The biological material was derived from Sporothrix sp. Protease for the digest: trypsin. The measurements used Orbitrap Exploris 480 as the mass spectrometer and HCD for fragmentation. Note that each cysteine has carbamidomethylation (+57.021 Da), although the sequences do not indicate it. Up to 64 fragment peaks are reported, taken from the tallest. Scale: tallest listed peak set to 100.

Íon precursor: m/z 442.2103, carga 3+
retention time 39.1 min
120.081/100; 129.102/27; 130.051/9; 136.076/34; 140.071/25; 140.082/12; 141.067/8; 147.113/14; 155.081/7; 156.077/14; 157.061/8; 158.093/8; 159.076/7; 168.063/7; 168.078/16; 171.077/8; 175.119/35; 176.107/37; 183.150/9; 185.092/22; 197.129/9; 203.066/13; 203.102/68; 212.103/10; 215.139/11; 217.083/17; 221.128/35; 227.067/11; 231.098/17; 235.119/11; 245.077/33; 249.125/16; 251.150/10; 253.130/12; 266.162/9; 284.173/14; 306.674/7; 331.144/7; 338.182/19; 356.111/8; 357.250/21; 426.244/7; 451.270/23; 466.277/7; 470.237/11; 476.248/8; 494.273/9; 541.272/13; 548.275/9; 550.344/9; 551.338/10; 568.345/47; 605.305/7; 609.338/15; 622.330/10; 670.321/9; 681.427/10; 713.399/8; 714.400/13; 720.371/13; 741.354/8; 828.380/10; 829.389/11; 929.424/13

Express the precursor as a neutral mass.
1323.609 Da; that is (m/z − 1.00728) times 3.

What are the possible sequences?
FTFTSAEAGEHK
Certainty: almost certain, 99%

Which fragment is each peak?
m/z 147.113: y1
m/z 284.173: y2
m/z 470.237: y4
m/z 541.272: y5
m/z 670.321: y6
m/z 741.354: y7
m/z 828.380: y8
m/z 929.424: y9
m/z 249.125: b2
m/z 129.102: y1-H2O
m/z 266.162: y2-H2O
m/z 221.128: a2
m/z 120.081: imm. F

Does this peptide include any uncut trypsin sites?
It has none.